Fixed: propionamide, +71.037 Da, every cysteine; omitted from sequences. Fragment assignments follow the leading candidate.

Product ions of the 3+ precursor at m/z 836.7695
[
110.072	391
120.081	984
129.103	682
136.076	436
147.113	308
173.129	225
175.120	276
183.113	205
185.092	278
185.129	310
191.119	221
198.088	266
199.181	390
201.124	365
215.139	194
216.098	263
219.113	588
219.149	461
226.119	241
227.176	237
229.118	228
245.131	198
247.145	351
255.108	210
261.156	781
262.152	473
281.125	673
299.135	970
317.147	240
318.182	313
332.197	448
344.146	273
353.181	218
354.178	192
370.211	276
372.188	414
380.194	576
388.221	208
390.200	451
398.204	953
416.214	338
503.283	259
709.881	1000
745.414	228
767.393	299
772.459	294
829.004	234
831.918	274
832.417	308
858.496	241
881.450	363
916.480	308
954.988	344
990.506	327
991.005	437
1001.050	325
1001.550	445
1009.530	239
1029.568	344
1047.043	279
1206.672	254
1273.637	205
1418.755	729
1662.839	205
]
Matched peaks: y1 +K (147.113); y2 +N (261.156); y3 +E (390.200); y4 +I (503.283); y6 +EL (745.414); y7 +I (858.496); y10 +GYK (1206.672); y12 +PD (1418.755); y12(2+) (709.881); y13(2+) +D (767.393); y14 +E (1662.839); y14(2+) (831.918); y15(2+) +V (881.450); y16(2+) +F (954.988); y17(2+) +A (990.506); y18(2+) +I (1047.043); b3 +GGT (216.098); b4 +T (317.147); b5 +V (416.214); y1-H2O (129.103); y3-H2O (372.188); b3-H2O (198.088); b4-H2O (299.135); b5-H2O (398.204); a5 (388.221); internal TV-CO (173.129); internal TV-H2O (183.113); internal IA (185.129); internal AF-CO (191.119); internal LI-CO (199.181); internal TV (201.124); internal AF (219.113); internal FV-CO (219.149); internal LI (227.176); internal VE (229.118); internal FV (247.145); internal AFV (318.182); internal IAF (332.197); internal VED (344.146); imm(F) (120.081); imm(Y) (136.076); y14(2+) M+1 (832.417); y17(2+) M+1 (991.005)
Best match: GGTTVIAFVEDPDGYKIELIENK
ID confidence: 99%
Modified residues: none | Monoisotopic mass: 2507.2795 Da | Mass error: +2.8 ppm | Intensity explained: 73% | Measured neutral mass: 2507.287 Da | Order not shown by the fragments: G1-T3, P12-D13, G14-K16, E18-L19

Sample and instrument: Digestion of the proteins employed trypsin. Data were collected on Q Exactive.